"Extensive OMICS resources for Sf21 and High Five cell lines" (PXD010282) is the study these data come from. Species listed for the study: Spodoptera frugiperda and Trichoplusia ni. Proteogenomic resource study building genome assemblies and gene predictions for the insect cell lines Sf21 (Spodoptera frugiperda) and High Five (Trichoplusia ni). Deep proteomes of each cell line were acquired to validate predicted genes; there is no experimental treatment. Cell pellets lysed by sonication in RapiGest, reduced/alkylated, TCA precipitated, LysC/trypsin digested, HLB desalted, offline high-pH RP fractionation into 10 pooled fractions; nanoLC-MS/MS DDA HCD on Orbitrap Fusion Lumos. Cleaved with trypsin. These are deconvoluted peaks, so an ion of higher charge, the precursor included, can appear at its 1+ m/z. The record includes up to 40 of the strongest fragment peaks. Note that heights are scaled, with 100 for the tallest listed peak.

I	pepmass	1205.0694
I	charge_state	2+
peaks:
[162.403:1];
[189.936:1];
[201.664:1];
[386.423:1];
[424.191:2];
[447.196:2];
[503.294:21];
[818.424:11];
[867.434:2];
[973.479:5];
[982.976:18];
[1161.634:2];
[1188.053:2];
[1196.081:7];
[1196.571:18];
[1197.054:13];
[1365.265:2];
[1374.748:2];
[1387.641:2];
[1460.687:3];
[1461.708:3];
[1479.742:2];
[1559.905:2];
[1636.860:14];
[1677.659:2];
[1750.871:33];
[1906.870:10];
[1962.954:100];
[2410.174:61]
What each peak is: b4 447.196, y4 503.294, y15^2+ 818.424, y16-NH3^2+ 867.434, y18-NH3^2+ 973.479, precursor-H2O^2+ 1196.081, precursor-NH3^2+ 1196.571, y14 1479.742, y16 1750.871, b18 1906.870, y18 1962.954
Possible identities:
1) FPSDPDDRSEAVAVFSADTLNR - uncertain, 60%